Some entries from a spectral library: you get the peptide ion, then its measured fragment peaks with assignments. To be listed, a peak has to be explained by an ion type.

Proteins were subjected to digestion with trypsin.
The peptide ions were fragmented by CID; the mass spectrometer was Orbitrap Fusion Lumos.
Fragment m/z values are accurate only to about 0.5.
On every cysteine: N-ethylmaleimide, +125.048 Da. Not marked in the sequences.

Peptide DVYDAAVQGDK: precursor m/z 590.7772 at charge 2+
187.07   0.15 "a2"
214.94   0.16 "b2"
319.05   0.28 "y3"
447.30   0.24 "y4"
483.68   0.69 "y9 2+"
492.92   0.13 "b4"
529.18   0.17 "y5-NH3"
546.14   0.39 "y5"
563.89   0.38 "b5"
581.61   0.81 "precursor-H2O 2+"
617.21   0.33 "y6"
634.97   0.22 "b6"
688.29   0.26 "y7"
734.09   0.34 "b7"
803.19   0.36 "y8"
966.23   1.00 "y9"
1034.21   0.09 "b10"
Confidence: confident

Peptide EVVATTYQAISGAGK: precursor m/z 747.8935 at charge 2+
310.20   0.22 "b3-H2O"
328.13   0.17 "b3"
419.10   1.00 "y5"
482.23   0.23 "b5-H2O"
500.26   0.16 "b5"
584.27   0.24 "y12 2+ or b6-NH3"
601.20   0.52 "b6"
603.06   0.57 "y7"
731.10   0.54 "y8"
738.79   0.55 "precursor-H2O 2+"
876.36   0.13 "y9-H2O"
892.21   0.15 "b8"
894.42   1.00 "y9"
945.30   0.36 "b9-H2O"
963.19   0.27 "b9"
977.30   0.12 "y10-H2O"
995.24   0.81 "y10"
1059.55   0.21 "b10-NH3"
1060.61   0.14 "b10-NH3 13C"
1076.44   0.63 "b10"
1096.32   0.99 "y11"
1163.34   0.18 "b11"
1167.57   0.98 "y12"
1266.56   0.24 "y13"
1273.59   0.18 "b13-H2O"
1291.73   0.61 "b13"
Confidence: confident

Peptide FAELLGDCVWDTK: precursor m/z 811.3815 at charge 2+
248.12   0.02 "y2"
348.07   0.08 "b3"
363.06   0.04 "y3"
433.23   0.04 "a4"
461.11   0.13 "b4"
546.10   0.11 "a5"
549.11   0.12 "y4"
556.10   0.04 "b5-H2O"
574.13   0.25 "b5"
648.12   0.04 "y5"
702.13   0.07 "y11 2+"
746.21   0.06 "b7"
802.21   0.03 "precursor-H2O 2+"
876.13   0.07 "y6"
991.22   0.14 "y7"
1030.18   0.03 "y8-H2O"
1048.36   1.00 "y8"
1073.31   0.09 "b9"
1161.51   0.36 "y9"
1259.41   0.07 "b10"
1274.46   0.09 "y10"
1275.36   0.01 "y10 13C"
1374.37   0.06 "b11"
1403.56   0.02 "y11"
1475.60   0.03 "b12"
Confidence: confident

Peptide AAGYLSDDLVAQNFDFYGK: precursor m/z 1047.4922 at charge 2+
367.16   0.06 "y3"
448.13   0.05 "a5"
563.15   0.04 "b6"
629.09   0.08 "y5"
776.04   0.09 "y6"
793.11   0.04 "b8"
890.28   0.28 "y7"
906.13   0.11 "b9"
976.28   0.05 "y17 2+"
987.40   0.17 "b10-H2O"
1001.19   0.07 "y8-NH3"
1005.36   0.29 "b10"
1018.27   0.22 "y8"
1058.36   0.04 "b11-H2O"
1072.18   0.05 "y9-NH3"
1076.36   0.12 "b11"
1089.40   1.00 "y9"
1188.61   0.24 "y10"
1204.30   0.11 "b12"
1301.47   0.09 "y11"
1416.64   0.10 "y12"
1465.67   0.07 "b14"
1531.47   0.08 "y13"
1580.62   0.04 "b15"
1618.62   0.24 "y14"
1727.53   0.09 "b16"
1731.70   0.05 "y15"
1890.70   0.11 "b17"
1947.85   0.05 "b18"
Confidence: confident